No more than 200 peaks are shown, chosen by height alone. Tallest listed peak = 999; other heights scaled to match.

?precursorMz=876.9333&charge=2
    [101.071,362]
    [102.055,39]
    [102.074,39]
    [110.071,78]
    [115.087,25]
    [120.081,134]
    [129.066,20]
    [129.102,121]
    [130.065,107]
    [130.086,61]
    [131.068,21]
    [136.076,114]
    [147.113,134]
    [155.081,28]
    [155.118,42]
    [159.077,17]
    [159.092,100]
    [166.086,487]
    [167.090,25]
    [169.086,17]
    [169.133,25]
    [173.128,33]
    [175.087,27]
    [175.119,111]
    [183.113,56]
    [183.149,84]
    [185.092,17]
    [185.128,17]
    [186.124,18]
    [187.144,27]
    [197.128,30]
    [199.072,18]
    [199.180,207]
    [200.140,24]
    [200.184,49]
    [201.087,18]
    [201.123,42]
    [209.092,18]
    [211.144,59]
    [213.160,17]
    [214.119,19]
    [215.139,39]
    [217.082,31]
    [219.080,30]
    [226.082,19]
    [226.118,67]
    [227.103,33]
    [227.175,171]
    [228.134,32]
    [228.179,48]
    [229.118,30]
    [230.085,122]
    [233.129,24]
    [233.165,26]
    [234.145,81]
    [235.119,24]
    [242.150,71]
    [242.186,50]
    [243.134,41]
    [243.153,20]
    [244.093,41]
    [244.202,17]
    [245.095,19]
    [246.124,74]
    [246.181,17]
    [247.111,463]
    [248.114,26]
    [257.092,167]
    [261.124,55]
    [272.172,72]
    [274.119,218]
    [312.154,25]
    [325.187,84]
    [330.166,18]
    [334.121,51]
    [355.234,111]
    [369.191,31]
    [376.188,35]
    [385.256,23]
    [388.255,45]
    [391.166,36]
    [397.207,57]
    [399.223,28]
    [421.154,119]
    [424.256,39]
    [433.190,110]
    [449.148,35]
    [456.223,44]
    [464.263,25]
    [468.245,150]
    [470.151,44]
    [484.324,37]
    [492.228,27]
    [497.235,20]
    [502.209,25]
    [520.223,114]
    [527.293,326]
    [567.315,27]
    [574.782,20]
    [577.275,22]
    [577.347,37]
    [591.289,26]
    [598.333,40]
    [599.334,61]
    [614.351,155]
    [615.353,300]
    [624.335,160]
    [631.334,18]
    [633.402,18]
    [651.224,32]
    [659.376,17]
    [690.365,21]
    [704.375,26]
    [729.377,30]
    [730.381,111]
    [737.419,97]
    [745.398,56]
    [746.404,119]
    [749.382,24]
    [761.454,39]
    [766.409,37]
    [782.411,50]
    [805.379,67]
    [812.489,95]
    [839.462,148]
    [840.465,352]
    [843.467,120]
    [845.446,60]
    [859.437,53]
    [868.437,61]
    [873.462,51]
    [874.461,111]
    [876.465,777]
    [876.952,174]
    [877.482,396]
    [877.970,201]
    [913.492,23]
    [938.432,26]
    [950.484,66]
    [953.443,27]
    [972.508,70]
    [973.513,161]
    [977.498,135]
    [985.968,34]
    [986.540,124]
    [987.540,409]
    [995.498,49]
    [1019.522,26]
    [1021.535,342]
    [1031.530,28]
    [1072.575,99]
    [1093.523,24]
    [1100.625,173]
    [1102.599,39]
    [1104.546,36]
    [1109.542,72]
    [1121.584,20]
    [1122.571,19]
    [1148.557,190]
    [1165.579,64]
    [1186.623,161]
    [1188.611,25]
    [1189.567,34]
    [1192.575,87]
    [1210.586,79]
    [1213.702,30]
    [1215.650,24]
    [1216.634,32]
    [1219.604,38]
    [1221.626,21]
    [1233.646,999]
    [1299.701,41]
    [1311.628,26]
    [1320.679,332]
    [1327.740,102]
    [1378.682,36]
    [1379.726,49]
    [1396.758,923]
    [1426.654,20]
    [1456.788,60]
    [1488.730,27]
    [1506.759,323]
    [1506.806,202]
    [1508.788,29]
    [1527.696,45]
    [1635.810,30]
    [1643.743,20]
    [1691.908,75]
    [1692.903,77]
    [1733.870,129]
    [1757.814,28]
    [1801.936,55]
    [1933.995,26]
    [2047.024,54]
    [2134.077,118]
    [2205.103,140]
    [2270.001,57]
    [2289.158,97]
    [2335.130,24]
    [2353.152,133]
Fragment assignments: 147.113 is y1; 234.145 is y2; 397.207 is y3; 468.245 is y4; 567.315 is y5; 624.335 is y6; 737.419 is y7; 1233.646 is y12; 1320.679 is y13; 1506.759 is y14; 247.111 is b2; 433.190 is b3; 520.223 is b4; 129.102 is y1-H2O; 130.086 is y1-NH3; 183.113 is b2-CH4SO; 369.191 is b3-CH4SO; 456.223 is b4-CH4SO; 502.209 is b4-H2O; 1221.626 is b12-CH4SO; 492.228 is a4; 228.134 is GVA internal; 421.154 is M[+15.9949]WS internal; 497.235 is PDGNL internal; 136.076 is Y immonium; 159.092 is W immonium; 248.114 is b2 iso1
Match: VM[+15.9949]WSPDGNLLGVAYSK
Chance of being right: 0.99
Other possibilities: none
Formula: C79H121N19O24S
Calculated mass: 1751.8553 Da
Intensity explained: 21%
Cleavages seen: 10 of 15
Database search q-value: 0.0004
Residues the ladder does not order: V1-M2, P5-L9

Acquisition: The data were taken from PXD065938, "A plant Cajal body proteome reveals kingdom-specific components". The origin of the sample is Nicotiana benthamiana. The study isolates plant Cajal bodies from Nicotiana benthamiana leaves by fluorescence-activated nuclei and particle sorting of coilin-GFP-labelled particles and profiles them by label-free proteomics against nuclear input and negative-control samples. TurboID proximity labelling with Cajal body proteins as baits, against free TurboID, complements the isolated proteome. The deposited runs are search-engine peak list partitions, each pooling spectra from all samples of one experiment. The protein sample was treated with trypsin for digestion. The peak lists were processed by MaxQuant, which moves fragments of known charge to their 1+ m/z.